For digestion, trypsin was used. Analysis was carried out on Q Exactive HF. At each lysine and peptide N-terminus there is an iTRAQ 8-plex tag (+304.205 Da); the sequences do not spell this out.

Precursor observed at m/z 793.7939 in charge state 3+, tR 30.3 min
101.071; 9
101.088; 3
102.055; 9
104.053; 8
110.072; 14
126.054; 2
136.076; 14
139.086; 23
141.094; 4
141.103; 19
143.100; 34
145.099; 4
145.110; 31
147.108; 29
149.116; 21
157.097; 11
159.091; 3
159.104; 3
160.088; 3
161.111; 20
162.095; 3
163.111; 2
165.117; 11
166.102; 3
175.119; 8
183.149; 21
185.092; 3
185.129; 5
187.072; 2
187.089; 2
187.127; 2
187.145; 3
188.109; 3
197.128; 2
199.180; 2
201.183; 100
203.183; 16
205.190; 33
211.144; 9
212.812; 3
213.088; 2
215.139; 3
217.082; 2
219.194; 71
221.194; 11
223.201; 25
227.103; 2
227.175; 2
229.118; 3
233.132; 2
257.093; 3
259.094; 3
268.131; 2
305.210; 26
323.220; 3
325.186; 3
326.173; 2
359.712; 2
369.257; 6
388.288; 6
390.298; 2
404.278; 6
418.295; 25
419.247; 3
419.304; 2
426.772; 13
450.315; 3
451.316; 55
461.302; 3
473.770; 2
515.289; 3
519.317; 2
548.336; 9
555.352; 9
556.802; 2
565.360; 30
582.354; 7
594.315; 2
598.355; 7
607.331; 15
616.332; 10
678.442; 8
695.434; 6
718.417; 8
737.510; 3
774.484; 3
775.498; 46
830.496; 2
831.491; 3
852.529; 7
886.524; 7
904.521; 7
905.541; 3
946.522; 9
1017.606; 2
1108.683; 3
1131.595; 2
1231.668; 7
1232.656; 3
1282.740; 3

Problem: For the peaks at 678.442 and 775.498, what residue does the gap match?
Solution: The step is 97.056; proline (P) has residue mass 97.053 and matches it.

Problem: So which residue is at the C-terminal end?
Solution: K, lysine.

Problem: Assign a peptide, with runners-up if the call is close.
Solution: IHYLDTTTLIEPINK, confident, 99%

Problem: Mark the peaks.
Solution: [(451.316, "y1"), (565.360, "y2"), (678.442, "y3"), (775.498, "y4"), (418.295, "b1"), (555.352, "b2"), (718.417, "b3"), (359.712, "b3²⁺"), (831.491, "b4"), (946.522, "b5"), (473.770, "b5²⁺"), (548.336, "y2-NH3"), (886.524, "y5-H2O"), (515.289, "b6-H2O²⁺"), (1231.668, "b8-H2O"), (616.332, "b8-H2O²⁺"), (390.298, "a1"), (325.186, "int PIN"), (102.055, "imm E"), (110.072, "imm H"), (136.076, "imm Y"), (305.210, "intact tag")]

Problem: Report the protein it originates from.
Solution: Adapter molecule crk (A0A3Q1GEM6), residues 99 to 113 (shared; other genes: 1).

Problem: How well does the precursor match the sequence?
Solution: Against the calculated m/z of 793.7963, the error is -3.0 ppm.